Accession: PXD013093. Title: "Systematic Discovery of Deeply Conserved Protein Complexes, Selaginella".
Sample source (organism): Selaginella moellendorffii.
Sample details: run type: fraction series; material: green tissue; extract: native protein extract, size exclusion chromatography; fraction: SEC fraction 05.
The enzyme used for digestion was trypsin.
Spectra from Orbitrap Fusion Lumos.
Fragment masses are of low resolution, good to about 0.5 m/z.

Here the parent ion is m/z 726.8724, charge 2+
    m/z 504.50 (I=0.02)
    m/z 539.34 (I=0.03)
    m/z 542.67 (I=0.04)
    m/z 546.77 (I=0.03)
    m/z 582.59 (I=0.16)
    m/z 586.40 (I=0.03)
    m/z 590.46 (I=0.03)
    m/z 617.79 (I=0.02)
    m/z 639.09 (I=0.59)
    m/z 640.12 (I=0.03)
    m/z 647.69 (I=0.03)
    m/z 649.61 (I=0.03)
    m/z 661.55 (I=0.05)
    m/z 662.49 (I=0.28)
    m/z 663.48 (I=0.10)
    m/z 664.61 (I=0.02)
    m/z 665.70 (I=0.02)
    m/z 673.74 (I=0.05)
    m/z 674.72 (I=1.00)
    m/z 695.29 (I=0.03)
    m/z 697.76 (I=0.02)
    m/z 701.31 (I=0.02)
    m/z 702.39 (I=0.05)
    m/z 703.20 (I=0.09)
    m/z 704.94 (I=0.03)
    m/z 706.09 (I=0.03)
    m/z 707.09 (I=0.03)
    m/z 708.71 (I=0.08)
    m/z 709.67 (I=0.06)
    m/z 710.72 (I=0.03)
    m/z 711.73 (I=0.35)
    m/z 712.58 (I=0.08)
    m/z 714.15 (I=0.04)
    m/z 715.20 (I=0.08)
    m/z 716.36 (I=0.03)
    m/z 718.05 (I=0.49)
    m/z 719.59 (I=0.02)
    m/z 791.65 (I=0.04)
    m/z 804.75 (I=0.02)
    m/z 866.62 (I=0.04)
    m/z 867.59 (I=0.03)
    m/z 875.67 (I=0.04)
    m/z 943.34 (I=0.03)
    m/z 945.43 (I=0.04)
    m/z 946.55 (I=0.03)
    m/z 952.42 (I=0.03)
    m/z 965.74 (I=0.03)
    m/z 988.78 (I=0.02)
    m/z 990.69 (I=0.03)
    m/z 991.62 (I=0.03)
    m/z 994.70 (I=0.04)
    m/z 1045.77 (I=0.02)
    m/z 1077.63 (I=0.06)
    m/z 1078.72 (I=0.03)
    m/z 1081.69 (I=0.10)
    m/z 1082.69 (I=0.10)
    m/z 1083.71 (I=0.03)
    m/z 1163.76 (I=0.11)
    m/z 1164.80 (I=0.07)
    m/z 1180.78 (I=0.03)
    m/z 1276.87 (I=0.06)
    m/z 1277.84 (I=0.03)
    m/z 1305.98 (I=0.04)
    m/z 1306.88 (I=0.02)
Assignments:
b7: 649.61
y7: 662.49
y7 isotope: 663.48
precursor-H2O^2+: 718.05
b9: 791.65
y10: 875.67
b13: 1163.76
b13 isotope: 1164.80
b14: 1276.87
b14 isotope: 1277.84
Proposed peptides:
#1 IPQPAAAAAGDEALAS, highly likely
Modifications: none
Explained intensity: 23%
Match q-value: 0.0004
Protein match: histone acetyltransferase (SELMODRAFT_406065, D8R0K0)